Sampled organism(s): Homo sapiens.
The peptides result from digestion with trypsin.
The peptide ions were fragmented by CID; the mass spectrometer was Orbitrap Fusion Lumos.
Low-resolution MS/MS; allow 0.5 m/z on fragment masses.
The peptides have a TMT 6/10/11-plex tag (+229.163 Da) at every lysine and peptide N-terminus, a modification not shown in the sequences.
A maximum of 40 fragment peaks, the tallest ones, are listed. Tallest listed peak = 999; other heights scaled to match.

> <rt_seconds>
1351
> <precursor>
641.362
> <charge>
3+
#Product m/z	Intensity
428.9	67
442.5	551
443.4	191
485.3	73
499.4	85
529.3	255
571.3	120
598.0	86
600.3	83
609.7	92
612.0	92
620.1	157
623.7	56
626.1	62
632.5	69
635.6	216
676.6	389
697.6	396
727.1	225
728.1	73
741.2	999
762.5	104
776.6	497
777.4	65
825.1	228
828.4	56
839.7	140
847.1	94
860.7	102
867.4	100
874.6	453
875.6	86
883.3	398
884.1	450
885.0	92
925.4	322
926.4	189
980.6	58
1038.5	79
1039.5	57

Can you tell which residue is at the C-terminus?
That is arginine (R).

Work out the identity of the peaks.
442.5: y4+
571.3: y5+ +E
828.4: y8+ +GAE
925.4: y9+ +P
1038.5: y10+ +L
598.0: y11++ +R
697.6: y13++ +AQ
529.3: b3+ +GLE
600.3: b4+ +A
499.4: b7++ +QRL
612.0: b10++ +PGA
676.6: b11++ +E
741.2: b12++ +E
776.6: b13++ +A
825.1: b14++ +P
874.6: b15++ +V
867.4: b6-NH3+
980.6: b7-NH3+
635.6: prec-H2O+++
443.4: y4+ isotope
926.4: y9+ isotope
1039.5: y10+ isotope

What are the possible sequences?
1. GLEAQRLPGAEEAPVR [very strong]

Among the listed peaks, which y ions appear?
y4, y5, y8, y9, y10, y11 and y13.

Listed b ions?
b3, b4, b7, b10, b11, b12, b13, b14 and b15.

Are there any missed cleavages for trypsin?
The chain stayed uncut after R6, which makes 1.

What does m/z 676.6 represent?
What appears at m/z 676.6 is b11++, namely the first 11 residues (GLEAQRLPGAE), charge 2+.